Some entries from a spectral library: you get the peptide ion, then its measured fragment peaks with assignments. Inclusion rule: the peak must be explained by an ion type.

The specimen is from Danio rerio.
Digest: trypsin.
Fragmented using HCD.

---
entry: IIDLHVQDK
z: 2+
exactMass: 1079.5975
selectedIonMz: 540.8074
mz: [129.103, 130.087, 147.113, 199.181, 227.176, 237.135, 251.151, 262.140, 313.667, 342.203, 350.220, 366.178, 370.210, 372.189, 373.172, 390.199, 427.723, 465.247, 479.263, 480.222, 484.265, 489.268, 592.347, 626.328, 739.412, 836.430, 837.414, 854.439, 967.524]
relInt: [21, 10, 15, 97, 17, 7, 6, 13, 10, 22, 6, 37, 14, 10, 10, 18, 15, 22, 8, 9, 24, 33, 6, 40, 29, 6, 7, 100, 31]
ann: ["y(1)-H2O", "y(1)-NH3", "y(1)", "a(2)", "b(2)", "internal HV", "internal LH", "y(2)", "y(5)^2+", "b(3)", "internal LHV", "internal DLH", "y(6)^2+", "y(3)-H2O", "y(3)-NH3", "y(3)", "y(7)^2+", "internal DLHV", "internal IDLH", "internal HVQD", "y(8)^2+", "y(4)", "b(5)", "y(5)", "y(6)", "y(7)-H2O", "y(7)-NH3", "y(7)", "y(8)"]
ID confidence: 0.99

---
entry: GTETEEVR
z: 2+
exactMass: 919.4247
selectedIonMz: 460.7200
mz: [102.055, 112.087, 131.082, 141.066, 158.093, 159.077, 175.119, 203.103, 213.088, 231.098, 257.162, 259.094, 270.109, 274.188, 385.221, 403.231, 514.261, 532.274, 615.311, 633.322, 744.354, 762.365]
relInt: [58, 5, 54, 42, 7, 34, 43, 11, 9, 11, 6, 5, 16, 51, 5, 30, 11, 44, 5, 100, 38, 77]
ann: ["imm E", "imm R-NH3", "a(2)", "b(2)-H2O", "y(1)-NH3", "b(2)", "y(1)", "internal TE-CO", "internal TE-H2O", "internal TE", "y(2)-NH3", "internal EE", "b(3)-H2O", "y(2)", "y(3)-H2O", "y(3)", "y(4)-H2O", "y(4)", "y(5)-H2O", "y(5)", "y(6)-H2O", "y(6)"]
ID confidence: 0.99

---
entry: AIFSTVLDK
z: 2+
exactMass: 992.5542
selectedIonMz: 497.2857
mz: [120.081, 129.103, 130.087, 147.113, 157.134, 173.129, 185.129, 201.124, 207.113, 235.108, 262.140, 270.146, 288.156, 318.146, 336.156, 375.225, 401.241, 435.225, 474.293, 575.342, 662.374, 791.432, 809.442]
relInt: [40, 7, 5, 10, 100, 3, 23, 5, 5, 4, 14, 6, 4, 12, 4, 18, 2, 4, 7, 11, 25, 4, 50]
ann: ["imm F", "y(1)-H2O", "y(1)-NH3", "y(1)", "a(2)", "internal TV-CO", "b(2)", "internal TV", "internal FS-CO", "internal FS", "y(2)", "internal STV-H2O", "internal STV", "internal FST-H2O", "internal FST", "y(3)", "internal STVL", "internal FSTV", "y(4)", "y(5)", "y(6)", "y(7)-H2O", "y(7)"]
ID confidence: 0.99

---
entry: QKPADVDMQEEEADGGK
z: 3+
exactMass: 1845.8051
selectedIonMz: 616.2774
mz: [169.098, 204.135, 215.104, 239.151, 240.135, 241.082, 259.093, 260.107, 261.156, 284.125, 368.686, 376.184, 377.692, 383.193, 447.221, 472.704, 498.221, 523.252, 558.254, 576.265, 622.322, 687.294, 705.307, 736.365, 737.348, 754.375, 816.341, 834.349, 867.403, 868.396, 944.399, 945.382, 962.405, 1093.453]
relInt: [11, 16, 12, 42, 47, 24, 11, 11, 81, 38, 28, 39, 12, 21, 45, 20, 71, 22, 17, 39, 18, 20, 63, 26, 48, 40, 28, 100, 10, 14, 12, 54, 30, 10]
ann: ["b(3)-NH3^2+", "y(2)", "internal DV", "b(2)-H2O", "b(2)-NH3", "internal EE-H2O", "internal EE", "internal MQ", "y(3)", "internal PAD", "b(7)-H2O^2+", "y(4)", "b(7)^2+", "internal PADV", "y(5)", "y(9)-H2O^2+", "internal PADVD", "b(5)-NH3", "y(6)-H2O", "y(6)", "b(6)-NH3", "y(7)-H2O", "y(7)", "b(7)-H2O", "b(7)-NH3", "b(7)", "y(8)-H2O", "y(8)", "b(8)-H2O", "b(8)-NH3", "y(9)-H2O", "y(9)-NH3", "y(9)", "y(10)"]
ID confidence: 0.99

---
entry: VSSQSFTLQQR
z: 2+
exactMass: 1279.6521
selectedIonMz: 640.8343
mz: [175.119, 187.108, 431.236, 544.321, 645.370, 792.439, 879.471, 1007.533, 1094.561, 1181.594]
relInt: [60, 20, 21, 23, 53, 48, 100, 20, 29, 21]
ann: ["y(1)", "b(2)", "y(3)", "y(4)", "y(5)", "y(6)", "y(7)", "y(8)", "y(9)", "y(10)"]
ID confidence: 0.99

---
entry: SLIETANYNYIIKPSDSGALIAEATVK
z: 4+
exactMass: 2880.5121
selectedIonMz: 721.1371
mz: [199.181, 201.087, 201.124, 215.139, 227.176, 242.187, 243.134, 246.182, 278.115, 314.208, 347.230, 366.220, 373.173, 391.200, 418.267, 443.250, 515.208, 547.310, 597.325, 618.347, 679.865, 731.432, 743.910, 844.516, 892.443, 995.555, 1169.551, 1358.720]
relInt: [12, 6, 32, 6, 5, 6, 8, 10, 6, 8, 10, 4, 6, 4, 14, 4, 9, 19, 7, 100, 5, 56, 8, 12, 5, 4, 5, 17]
ann: ["internal LI-CO", "internal AE", "b(2)", "internal IE-CO", "internal LI", "internal IK", "internal IE", "y(2)", "internal NY", "b(3)", "y(3)", "y(7)^2+", "internal AEAT", "internal NYI", "y(4)", "b(4)", "internal PSDSGA", "y(5)", "b(6)-H2O", "y(6)", "y(14)^2+", "y(7)", "y(15)^2+", "y(8)", "b(8)", "y(19)^2+", "b(10)", "y(14)"]
ID confidence: 0.99